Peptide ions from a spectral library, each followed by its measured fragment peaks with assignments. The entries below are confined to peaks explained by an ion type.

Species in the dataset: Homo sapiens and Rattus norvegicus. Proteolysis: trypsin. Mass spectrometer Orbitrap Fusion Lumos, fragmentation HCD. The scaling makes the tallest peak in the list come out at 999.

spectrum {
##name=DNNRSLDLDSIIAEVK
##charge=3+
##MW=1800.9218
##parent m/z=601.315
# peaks
(129.102,65) "y1-H2O"
(147.112,74) "y1"
(201.123,113) "int(SL)"
(229.118,103) "int(LD)"
(246.181,109) "y2"
(314.171,84) "int(IAE)"
(375.226,74) "y3"
(446.263,198) "y4"
(559.345,376) "y5"
(672.428,274) "y6"
(700.339,137) "b6"
(759.461,109) "y7"
(798.335,81) "b7-NH3"
(815.364,999) "b7"
(874.488,555) "y8"
(928.448,270) "b8"
(1130.504,97) "b10"
}
Chance of being right: 99%

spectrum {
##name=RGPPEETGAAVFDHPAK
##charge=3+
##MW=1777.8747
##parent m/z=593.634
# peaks
(120.081,104) "F immonium"
(129.102,206) "y1-H2O"
(315.202,309) "y3"
(357.685,177) "y6++"
(375.181,187) "b7-H2O++"
(400.163,206) "int(FDH)"
(403.693,493) "b8-H2O++"
(407.215,199) "y7++"
(439.214,149) "b9-H2O++"
(448.218,392) "b9++"
(452.264,350) "y4"
(537.279,456) "b5"
(666.323,499) "b6"
(714.358,999) "y6"
(813.428,705) "y7"
(824.391,971) "b8"
(884.462,384) "y8"
(895.426,660) "b9"
(948.461,143) "b10-H2O"
(955.499,230) "y9"
(966.463,592) "b10"
(1012.524,280) "y10"
}
Chance of being right: 99%